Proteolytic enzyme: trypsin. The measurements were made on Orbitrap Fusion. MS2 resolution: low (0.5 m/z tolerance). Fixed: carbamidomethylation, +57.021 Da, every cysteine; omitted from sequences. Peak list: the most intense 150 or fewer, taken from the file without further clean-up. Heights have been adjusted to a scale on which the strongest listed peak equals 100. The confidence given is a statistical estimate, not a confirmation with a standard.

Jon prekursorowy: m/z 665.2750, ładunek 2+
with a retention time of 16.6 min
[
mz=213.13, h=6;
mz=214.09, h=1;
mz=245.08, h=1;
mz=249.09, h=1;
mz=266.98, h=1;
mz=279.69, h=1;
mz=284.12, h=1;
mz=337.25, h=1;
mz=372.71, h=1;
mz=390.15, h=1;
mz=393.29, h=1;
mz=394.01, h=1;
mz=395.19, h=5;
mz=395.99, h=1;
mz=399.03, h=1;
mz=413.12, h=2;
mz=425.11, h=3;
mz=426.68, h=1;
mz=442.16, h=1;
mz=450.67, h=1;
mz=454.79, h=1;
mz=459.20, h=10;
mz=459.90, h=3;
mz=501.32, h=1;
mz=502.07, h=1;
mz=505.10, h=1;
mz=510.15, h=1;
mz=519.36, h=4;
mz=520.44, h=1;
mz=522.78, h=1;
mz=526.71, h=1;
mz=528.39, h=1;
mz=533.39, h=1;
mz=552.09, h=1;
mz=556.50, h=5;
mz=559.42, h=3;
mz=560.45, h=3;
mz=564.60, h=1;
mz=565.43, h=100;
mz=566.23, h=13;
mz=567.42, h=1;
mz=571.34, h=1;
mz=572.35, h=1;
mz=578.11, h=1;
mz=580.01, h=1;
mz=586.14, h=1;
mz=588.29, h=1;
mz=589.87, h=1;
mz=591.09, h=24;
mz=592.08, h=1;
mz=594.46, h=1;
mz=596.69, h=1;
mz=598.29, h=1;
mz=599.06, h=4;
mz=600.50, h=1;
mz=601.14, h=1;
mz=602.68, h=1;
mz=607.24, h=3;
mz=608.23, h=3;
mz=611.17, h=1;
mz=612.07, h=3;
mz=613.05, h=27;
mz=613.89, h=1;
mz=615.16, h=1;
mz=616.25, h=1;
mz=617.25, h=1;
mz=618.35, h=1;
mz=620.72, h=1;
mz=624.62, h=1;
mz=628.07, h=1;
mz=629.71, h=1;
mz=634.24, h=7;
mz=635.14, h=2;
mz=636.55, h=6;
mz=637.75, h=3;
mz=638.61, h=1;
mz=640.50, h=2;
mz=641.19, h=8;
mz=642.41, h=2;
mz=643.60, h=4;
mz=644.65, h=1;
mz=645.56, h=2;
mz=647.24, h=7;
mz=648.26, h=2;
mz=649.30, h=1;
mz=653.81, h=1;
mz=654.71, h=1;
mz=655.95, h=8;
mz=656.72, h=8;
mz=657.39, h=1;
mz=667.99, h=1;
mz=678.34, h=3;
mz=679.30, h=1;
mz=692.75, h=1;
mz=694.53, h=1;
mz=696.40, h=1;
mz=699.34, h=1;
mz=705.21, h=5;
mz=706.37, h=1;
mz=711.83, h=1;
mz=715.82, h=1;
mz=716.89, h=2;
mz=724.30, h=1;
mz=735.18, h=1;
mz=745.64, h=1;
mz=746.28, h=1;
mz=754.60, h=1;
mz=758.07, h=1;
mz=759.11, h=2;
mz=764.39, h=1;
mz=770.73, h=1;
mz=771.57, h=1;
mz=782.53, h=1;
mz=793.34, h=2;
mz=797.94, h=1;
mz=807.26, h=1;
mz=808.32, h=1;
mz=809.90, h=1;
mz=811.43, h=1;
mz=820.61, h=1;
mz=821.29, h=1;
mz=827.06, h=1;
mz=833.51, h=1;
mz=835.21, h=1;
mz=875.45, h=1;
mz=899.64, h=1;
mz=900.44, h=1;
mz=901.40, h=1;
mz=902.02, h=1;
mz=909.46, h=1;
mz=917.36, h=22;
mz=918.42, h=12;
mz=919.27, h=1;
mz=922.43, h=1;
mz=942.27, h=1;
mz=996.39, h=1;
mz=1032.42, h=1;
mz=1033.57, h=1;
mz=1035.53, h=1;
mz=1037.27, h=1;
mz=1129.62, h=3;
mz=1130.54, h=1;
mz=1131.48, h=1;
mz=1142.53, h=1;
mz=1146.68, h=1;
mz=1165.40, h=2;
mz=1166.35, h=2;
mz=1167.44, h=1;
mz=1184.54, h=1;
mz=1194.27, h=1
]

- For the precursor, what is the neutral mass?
  First m/z − 1.00728, then × 2: 1328.535 Da.

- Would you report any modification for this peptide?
  None to report.

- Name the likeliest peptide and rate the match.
  EAPDPDADENEK (prob. 99%)

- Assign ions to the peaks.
  395.19 = b4-H2O, 395.99 = b4-H2O 13C, 459.20 = y8++, 519.36 = y4, 520.44 = y4 13C, 565.43 = y10++, 607.24 = b6-H2O, 634.24 = y5, 635.14 = y5 13C, 655.95 = parent-H2O++, 678.34 = b7-H2O, 679.30 = b7-H2O 13C, 705.21 = y6, 706.37 = y6 13C, 917.36 = y8, 918.42 = y8 13C, 1129.62 = y10, 1130.54 = y10 13C, 1165.40 = b11-H2O, 1166.35 = b11-H2O 13C